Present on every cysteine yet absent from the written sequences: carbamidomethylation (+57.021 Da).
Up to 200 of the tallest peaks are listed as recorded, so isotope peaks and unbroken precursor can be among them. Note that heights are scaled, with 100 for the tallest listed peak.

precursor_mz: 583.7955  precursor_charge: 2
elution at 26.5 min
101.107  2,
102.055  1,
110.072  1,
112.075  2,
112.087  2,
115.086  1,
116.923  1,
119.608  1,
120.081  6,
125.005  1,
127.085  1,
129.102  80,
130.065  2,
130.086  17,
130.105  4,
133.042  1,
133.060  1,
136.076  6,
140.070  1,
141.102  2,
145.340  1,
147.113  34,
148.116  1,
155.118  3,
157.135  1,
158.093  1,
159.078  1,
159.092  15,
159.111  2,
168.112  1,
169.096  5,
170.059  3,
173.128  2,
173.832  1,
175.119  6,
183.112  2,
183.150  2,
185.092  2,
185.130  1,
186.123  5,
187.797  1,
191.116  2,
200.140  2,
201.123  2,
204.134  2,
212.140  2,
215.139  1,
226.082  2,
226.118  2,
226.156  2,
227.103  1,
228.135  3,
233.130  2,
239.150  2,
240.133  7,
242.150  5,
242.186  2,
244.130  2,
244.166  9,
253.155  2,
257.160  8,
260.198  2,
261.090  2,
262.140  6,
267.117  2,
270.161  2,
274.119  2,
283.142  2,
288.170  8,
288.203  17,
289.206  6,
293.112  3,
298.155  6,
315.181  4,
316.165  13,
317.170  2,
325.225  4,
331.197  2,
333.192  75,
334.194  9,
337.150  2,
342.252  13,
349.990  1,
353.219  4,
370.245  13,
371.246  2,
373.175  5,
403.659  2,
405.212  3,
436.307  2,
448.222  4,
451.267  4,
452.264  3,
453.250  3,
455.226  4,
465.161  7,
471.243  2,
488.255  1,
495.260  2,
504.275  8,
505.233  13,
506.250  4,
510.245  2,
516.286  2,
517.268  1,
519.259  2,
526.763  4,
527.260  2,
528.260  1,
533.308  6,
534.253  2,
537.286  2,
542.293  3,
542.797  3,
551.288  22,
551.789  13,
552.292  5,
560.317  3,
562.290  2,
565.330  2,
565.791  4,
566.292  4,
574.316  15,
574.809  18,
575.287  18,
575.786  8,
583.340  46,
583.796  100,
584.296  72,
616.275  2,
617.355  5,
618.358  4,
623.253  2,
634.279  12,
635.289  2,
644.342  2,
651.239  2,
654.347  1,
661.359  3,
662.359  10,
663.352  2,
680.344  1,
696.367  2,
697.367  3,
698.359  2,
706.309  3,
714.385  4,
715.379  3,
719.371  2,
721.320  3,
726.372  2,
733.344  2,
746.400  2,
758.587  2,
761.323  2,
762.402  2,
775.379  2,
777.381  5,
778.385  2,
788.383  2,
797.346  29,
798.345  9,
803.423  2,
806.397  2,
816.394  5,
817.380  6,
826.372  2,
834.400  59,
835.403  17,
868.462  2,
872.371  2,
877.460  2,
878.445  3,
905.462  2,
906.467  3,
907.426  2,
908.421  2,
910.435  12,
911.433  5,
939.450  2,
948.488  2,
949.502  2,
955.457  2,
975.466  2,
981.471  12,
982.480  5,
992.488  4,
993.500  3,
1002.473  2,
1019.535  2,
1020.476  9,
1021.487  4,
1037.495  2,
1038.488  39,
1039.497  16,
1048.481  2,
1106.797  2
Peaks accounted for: y1 +K at 147.113; y2 +W at 333.192; y3 +D at 448.222; y4 +G at 505.233; y5 +E at 634.279; y6 +Y at 797.346; y7 +I at 910.435; y8 +A at 981.471; y9 +G at 1038.488; b2 +KG at 186.123; b3 +A at 257.160; b4 +I at 370.245; b5 +Y at 533.308; b6 +E at 662.359; b7 +G at 719.371; b8 +D at 834.400; b9 +W at 1020.476; y1-H2O at 129.102; y1-NH3 at 130.086; y2-H2O at 315.181; y2-NH3 at 316.165; y5-H2O at 616.275; b2-H2O at 168.112; b2-NH3 at 169.096; b3-H2O at 239.150; b3-NH3 at 240.133; b4-NH3 at 353.219; b5-NH3 at 516.286; b6-H2O at 644.342; b8-H2O at 816.394; b8-NH3 at 817.380; b9-H2O at 1002.473; a1 at 101.107; a4 at 342.252; a9 at 992.488; precursor-NH3++ at 575.287; precursor++ at 583.796; AI-CO internal at 157.135; AI internal at 185.130; GAI internal at 242.150; YE internal at 293.112; GAIY internal at 405.212; YEGD internal at 465.161; imm E at 102.055; imm Y at 136.076; imm W at 159.092; y1-H2O isotope at 130.105; y1 isotope at 148.116; y2-NH3 isotope at 317.170; y2 isotope at 334.194; b4 isotope at 371.246; precursor-NH3++ isotope at 575.786; precursor++ isotope at 584.296; y6 isotope at 798.345; b8 isotope at 835.403; y7 isotope at 911.433; y8 isotope at 982.480; a9 isotope at 993.500; b9 isotope at 1021.487; y9 isotope at 1039.497
Possible peptides:
1. KGAIYEGDWK: 99%
Molecular formula: C54H79N13O16
Theoretical neutral mass: 1165.5768 Da
Cleavages seen: 9 of 9
Observed mass: 1165.576 Da

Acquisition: Sample details: run type: standard. Fragmentation mode: HCD. Sample: chemically synthesised peptides.